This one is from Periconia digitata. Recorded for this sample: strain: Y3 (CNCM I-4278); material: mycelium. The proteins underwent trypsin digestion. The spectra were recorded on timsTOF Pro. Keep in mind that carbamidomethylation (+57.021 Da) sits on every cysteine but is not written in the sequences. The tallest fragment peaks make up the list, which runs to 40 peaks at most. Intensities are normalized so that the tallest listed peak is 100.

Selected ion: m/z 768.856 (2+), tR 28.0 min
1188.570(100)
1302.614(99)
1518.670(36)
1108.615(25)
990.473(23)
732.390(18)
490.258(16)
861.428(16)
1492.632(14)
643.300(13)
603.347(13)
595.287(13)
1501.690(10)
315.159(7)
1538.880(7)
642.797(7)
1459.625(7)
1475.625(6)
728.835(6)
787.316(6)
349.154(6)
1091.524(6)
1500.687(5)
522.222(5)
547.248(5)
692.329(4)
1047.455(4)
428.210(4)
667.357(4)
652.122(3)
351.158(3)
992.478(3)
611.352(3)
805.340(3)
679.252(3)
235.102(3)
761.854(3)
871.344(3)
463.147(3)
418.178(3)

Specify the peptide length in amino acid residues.
The peptide has 13 residues.

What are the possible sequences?
SFNPTEEELSIDR (99%)

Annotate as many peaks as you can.
349.154 b3 | 490.258 y4 | 547.248 b5 | 603.347 y5 | 642.797 y11-H2O++ | 643.300 y11-NH3++ | 732.390 y6 | 787.316 b7-H2O | 805.340 b7 | 861.428 y7 | 990.473 y8 | 1047.455 b9 | 1091.524 y9 | 1188.570 y10 | 1302.614 y11

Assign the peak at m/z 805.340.
The peak at m/z 805.340 is the ion b7, which here means the first 7 residues (SFNPTEE), charge 1+.

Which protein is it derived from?
Eukaryotic translation initiation factor 3 subunit E (INT6, A0A9W4UKV9), residues 35 to 47.

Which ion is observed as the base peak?
m/z 1188.570 = y10; the last 10 residues (PTEEELSIDR), charge 1+.

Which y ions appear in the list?
y4, y5, y6, y7, y8, y9, y10 and y11.